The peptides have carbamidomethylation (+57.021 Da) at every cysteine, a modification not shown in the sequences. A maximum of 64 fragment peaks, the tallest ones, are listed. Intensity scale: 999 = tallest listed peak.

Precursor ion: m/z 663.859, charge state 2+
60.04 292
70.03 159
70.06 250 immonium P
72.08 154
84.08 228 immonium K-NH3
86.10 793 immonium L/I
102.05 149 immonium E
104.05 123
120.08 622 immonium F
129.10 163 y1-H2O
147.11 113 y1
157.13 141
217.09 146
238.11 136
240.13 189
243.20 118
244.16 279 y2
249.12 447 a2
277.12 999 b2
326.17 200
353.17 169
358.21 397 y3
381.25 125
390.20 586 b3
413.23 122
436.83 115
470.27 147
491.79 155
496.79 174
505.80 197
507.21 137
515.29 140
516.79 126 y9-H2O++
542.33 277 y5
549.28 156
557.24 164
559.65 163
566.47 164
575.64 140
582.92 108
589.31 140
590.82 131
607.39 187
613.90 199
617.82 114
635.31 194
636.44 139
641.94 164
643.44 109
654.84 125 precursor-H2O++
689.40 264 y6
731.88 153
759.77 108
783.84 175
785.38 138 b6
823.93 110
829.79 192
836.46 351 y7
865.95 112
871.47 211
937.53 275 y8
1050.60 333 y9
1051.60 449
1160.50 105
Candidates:
* FELTFFALNPK 99%
Modified residues: none
Monoisotopic mass: 1325.7020 Da
Share of listed intensity explained: 50%
Cleavages seen: 8 of 10
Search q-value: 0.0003
Source protein: argininosuccinate synthase (L484_002180, W9S1K2)
Measured neutral mass: 1325.703 Da
Residues the ladder does not order: F1-E2, A7-L8

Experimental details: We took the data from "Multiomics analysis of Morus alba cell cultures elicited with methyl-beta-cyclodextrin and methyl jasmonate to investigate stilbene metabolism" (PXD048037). Derived from Morus alba. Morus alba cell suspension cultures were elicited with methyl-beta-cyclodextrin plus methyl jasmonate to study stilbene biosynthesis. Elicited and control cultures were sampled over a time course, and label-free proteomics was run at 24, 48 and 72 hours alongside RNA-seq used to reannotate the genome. Proteins were digested with trypsin. Instrument: 6550 iFunnel Q-TOF LC/MS, CID.